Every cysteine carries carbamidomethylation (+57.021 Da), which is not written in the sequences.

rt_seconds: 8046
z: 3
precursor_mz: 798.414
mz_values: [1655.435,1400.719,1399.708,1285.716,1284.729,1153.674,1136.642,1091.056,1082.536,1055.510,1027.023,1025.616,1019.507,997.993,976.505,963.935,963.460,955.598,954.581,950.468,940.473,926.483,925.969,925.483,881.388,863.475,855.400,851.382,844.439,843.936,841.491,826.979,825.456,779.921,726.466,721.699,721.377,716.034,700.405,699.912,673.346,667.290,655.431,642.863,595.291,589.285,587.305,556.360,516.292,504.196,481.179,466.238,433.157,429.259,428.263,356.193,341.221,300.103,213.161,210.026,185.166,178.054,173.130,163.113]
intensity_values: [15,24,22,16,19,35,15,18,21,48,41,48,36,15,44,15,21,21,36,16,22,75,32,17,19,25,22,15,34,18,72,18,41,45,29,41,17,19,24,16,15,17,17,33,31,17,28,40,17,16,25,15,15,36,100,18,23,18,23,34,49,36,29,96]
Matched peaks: nothing assigned
Top candidate: no peptide assigned

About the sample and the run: The sample under study is from Homo sapiens. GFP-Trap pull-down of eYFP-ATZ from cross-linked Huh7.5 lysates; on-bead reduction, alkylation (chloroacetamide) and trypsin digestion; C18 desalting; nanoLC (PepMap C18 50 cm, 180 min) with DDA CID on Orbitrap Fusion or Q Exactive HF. Sample details: strain: Huh7.5; material: hepatoma cells; treatment: transfected with eYFP-ATZ; extract: GFP-Trap pull-down of eYFP-ATZ. Proteins were digested with trypsin. Spectra were acquired by HCD fragmentation.